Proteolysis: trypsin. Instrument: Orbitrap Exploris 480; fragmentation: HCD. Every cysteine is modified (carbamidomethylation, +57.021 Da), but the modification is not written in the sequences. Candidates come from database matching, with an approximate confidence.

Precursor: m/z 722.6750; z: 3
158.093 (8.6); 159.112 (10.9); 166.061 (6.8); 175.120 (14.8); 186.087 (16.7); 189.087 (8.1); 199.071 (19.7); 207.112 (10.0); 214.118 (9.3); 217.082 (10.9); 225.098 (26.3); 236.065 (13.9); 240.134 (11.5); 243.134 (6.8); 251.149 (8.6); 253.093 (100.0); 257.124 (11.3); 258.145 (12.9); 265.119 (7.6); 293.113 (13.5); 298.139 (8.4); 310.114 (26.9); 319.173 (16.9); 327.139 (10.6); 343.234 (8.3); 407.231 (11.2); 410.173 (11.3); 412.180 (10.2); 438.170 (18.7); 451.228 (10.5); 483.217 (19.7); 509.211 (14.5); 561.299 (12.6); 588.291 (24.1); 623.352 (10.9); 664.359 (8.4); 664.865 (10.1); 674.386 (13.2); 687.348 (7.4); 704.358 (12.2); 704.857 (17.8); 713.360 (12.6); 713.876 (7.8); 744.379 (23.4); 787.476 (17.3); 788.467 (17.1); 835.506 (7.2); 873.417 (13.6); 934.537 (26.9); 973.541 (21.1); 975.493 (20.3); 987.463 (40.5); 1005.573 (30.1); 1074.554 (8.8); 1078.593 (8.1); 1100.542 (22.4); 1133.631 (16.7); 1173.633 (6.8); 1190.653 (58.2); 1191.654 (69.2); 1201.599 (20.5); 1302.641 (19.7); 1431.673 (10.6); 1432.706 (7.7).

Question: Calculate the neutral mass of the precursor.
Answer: The value is 2165.003 Da, the product of (m/z − 1.00728) and 3.

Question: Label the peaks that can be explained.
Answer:
175.120,y1
451.228,y3
588.291,y4
687.348,y5
744.379,y6
873.417,y7
987.463,y8
1100.542,y9
1201.599,y10
1302.641,y11
1431.673,y12
217.082,b2
158.093,y1-NH3
199.071,b2-H2O
298.139,b3-H2O
412.180,b4-H2O
483.217,b5-H2O
189.087,a2
257.124,int. NAA

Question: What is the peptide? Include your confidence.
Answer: ESVNAAYETTLNEGVHFER
Match confidence: 99%

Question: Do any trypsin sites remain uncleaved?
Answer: No.

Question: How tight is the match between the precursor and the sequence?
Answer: m/z (calc) = 722.6748; error = +0.3 ppm.

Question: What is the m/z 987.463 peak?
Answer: What appears at m/z 987.463 is y8, namely the last 8 residues (NEGVHFER), charge 1+.

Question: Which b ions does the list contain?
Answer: b2.